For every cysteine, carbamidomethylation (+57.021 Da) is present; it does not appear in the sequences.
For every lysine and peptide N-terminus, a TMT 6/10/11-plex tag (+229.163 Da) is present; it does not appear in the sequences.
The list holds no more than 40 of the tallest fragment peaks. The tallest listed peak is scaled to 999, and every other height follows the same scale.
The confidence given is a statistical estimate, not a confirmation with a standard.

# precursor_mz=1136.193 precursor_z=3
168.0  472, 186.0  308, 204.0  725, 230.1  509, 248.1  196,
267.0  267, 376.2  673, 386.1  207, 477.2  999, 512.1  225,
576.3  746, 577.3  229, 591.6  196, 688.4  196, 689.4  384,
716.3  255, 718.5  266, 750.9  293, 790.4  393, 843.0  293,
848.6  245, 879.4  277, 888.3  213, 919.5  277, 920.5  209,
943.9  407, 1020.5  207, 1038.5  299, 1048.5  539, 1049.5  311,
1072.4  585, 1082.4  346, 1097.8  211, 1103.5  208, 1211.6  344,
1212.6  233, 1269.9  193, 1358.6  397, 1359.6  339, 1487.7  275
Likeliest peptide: RGS[Phospho]M[Oxidation]FYDEDGDLAHEFYEETIVTK
Conf.: confident, 99%
Theoretical neutral mass: 3405.5518 Da
Organism: Homo sapiens
Precursor neutral mass: 3405.557 Da
Fragment matches:
168.0  472 ?, 186.0  308 ?, 204.0  725 ?, 230.1  509 ?, 248.1  196 ?,
267.0  267 ?, 376.2  673 y1, 386.1  207 b1, 477.2  999 y2, 512.1  225 b3-98,
576.3  746 y3, 577.3  229 y3 M+1, 591.6  196 b7^2, 688.4  196 ?, 689.4  384 y4,
716.3  255 ?, 718.5  266 ?, 750.9  293 b11-98^2, 790.4  393 y5, 843.0  293 b13-98^2,
848.6  245 y12^2, 879.4  277 ?, 888.3  213 ?, 919.5  277 y6, 920.5  209 y6 M+1,
943.9  407 ?, 1020.5  207 ?, 1038.5  299 ?, 1048.5  539 y7, 1049.5  311 y7 M+1,
1072.4  585 ?, 1082.4  346 ?, 1097.8  211 ?, 1103.5  208 precursor-98^3, 1211.6  344 y8,
1212.6  233 y8 M+1, 1269.9  193 ?, 1358.6  397 y9, 1359.6  339 ?, 1487.7  275 y10

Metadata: Derived from Homo sapiens. Conditions of this sample: material: liver biopsy; clinical group: chronic hepatitis C virus infection; treatment: before and after direct-acting antiviral therapy mixed in TMT plex. Data acquired on Orbitrap Fusion. Fragment tolerance: 0.5 m/z.